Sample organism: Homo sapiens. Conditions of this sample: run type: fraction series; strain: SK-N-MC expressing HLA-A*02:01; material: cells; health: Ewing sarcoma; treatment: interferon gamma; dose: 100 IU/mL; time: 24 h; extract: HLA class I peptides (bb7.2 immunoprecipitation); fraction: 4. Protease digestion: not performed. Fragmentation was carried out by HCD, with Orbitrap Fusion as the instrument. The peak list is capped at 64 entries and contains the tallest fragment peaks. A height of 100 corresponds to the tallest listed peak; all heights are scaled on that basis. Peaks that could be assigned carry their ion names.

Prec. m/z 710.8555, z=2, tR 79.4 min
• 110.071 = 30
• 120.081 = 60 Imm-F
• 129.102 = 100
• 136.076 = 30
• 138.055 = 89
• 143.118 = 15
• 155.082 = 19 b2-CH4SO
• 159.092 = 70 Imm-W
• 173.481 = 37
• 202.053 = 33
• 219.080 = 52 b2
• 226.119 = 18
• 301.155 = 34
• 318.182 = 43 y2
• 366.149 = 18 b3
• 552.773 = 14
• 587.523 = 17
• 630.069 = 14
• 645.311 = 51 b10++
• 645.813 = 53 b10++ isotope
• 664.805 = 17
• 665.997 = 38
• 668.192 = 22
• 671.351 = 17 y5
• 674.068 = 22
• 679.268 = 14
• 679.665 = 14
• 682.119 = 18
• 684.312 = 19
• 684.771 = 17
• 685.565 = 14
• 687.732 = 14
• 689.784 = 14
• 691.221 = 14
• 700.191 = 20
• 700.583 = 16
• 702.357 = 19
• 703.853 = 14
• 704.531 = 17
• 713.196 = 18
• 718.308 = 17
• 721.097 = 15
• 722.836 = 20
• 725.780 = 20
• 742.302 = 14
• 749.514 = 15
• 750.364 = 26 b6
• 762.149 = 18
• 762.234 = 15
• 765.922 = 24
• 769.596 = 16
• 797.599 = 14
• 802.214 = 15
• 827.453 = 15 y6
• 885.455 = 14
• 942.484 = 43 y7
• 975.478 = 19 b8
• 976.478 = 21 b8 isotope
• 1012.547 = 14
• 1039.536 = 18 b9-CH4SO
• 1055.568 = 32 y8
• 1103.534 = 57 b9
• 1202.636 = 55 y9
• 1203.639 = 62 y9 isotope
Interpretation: AM[Oxidation]FLDRPQQWL
How sure: 0.99
Other candidates: -
Modifications: oxidation on M2; Molecular formula: C65H97N17O17S; Error: -0.3 ppm; Bonds covered: 8 of 10; Source protein: Dipeptidyl peptidase 9 (DPP9, Q86TI2); Position in protein: 366-376; Order not shown by the fragments: A1-M2, P7-Q8